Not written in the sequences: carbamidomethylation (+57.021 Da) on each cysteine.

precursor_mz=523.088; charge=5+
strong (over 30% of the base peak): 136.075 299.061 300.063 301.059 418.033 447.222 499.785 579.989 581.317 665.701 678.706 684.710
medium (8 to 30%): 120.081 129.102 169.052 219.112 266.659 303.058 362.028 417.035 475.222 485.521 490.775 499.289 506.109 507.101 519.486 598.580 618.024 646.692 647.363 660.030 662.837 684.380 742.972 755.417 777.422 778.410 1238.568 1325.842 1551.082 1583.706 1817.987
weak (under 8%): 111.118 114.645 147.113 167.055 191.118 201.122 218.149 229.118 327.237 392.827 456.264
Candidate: FAIDIGGSLTKLAYYSTVQ[Deamidated]HKVAK (leaning); else FAIDIGGSLTKLAYYSTVQHKVAK via the M+1 peak (doubtful)
From protein: 4'-phosphopantetheine phosphatase (PANK4, Q9NVE7)
Species: Homo sapiens
Annotation (first sequence): 147.113 is y1 +K, 218.149 is y2 +A, 456.264 is y8 2+, 499.785 is y9 2+ +S, 581.317 is y10 2+ +Y, 662.837 is y11 2+ +Y, 579.989 is y15 3+, 646.692 is y17 3+ +SL, 665.701 is y18 3+ +G, 684.710 is y19 3+ +G, 219.112 is b2 +FA, 447.222 is b4 +ID, 129.102 is y1-H2O, 201.122 is y2-NH3, 490.775 is y9-H2O 2+, 191.118 is a2, 519.486 is p-H2O 5+, 229.118 is int(ID), 120.081 is immonium F, 136.075 is immonium Y

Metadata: The sample was prepared from Homo sapiens. The peptides come from proteins digested with trypsin. Tandem mass spectra were obtained by HCD.